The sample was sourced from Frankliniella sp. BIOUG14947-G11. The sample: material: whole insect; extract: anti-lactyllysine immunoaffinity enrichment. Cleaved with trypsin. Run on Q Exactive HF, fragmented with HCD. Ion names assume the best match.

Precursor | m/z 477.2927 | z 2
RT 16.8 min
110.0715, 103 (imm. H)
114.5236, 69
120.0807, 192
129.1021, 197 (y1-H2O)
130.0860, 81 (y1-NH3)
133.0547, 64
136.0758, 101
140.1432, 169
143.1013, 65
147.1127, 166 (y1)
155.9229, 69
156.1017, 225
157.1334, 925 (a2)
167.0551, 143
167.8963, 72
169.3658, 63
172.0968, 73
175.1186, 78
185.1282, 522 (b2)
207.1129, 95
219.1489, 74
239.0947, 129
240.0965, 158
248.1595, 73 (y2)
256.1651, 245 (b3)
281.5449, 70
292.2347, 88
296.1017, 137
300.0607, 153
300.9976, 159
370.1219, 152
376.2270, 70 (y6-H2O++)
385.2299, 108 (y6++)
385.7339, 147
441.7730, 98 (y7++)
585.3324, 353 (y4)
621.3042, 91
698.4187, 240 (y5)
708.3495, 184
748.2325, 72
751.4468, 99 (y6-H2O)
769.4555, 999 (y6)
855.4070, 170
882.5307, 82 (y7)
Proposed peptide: ALALK[Lactyl]HTK - 0.90
Modified residues: lactylation on K5
Formula: C43H76N12O12
Calculated mass: 952.5706 Da
Error: +0.3 ppm
Intensity explained: 57%
Bonds covered: 6 of 7
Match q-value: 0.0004
Source protein: D-arabitol-phosphate dehydrogenase (LOC113211191, A0A6J1SWI7)
Position in protein: 38-45